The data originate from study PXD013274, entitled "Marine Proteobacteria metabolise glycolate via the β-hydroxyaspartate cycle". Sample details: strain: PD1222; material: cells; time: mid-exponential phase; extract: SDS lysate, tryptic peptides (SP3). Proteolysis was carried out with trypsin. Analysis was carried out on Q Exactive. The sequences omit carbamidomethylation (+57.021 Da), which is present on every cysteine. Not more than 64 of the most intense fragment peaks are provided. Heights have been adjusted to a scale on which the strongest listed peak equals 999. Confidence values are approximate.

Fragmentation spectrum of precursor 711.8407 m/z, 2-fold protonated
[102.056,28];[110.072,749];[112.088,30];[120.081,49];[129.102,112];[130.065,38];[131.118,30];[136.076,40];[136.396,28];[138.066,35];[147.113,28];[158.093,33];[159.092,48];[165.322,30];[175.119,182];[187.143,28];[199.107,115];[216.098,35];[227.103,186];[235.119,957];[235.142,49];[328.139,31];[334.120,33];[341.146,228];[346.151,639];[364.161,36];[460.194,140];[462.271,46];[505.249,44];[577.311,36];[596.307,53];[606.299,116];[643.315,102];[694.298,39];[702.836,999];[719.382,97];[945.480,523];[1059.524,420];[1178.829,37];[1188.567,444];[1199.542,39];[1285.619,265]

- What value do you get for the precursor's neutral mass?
  Using (m/z − 1.00728) × 2, the mass is 1421.667 Da.

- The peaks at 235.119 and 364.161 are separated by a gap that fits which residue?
  Subtraction gives 129.042, which matches the residue mass of glutamate (E) (129.043).

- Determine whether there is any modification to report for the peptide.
  No modifications to list.

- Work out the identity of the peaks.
  102.056 is imm E, 110.072 is imm H, 112.088 is imm R-NH3, 158.093 is y1-NH3, 159.092 is imm W, 175.119 is y1, 199.107 is int. PE-CO, 227.103 is int. PE, 235.119 is b2, 341.146 is int. PEN, 346.151 is b3-H2O, 364.161 is b3, 460.194 is b4-H2O, 505.249 is y4, 606.299 is y5, 643.315 is y11 2+, 702.836 is prec-H2O 2+, 719.382 is y6, 945.480 is y8, 1059.524 is y9, 1188.567 is y10, 1285.619 is y11

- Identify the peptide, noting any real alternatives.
  HPENPEITWSGR (secure)

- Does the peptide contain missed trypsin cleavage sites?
  None present.

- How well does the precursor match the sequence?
  Calculated m/z 711.8417 implies an error of -1.4 ppm.

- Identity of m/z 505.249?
  The peak at m/z 505.249 is assigned to y4, which represents the last 4 residues (WSGR), charge 1+.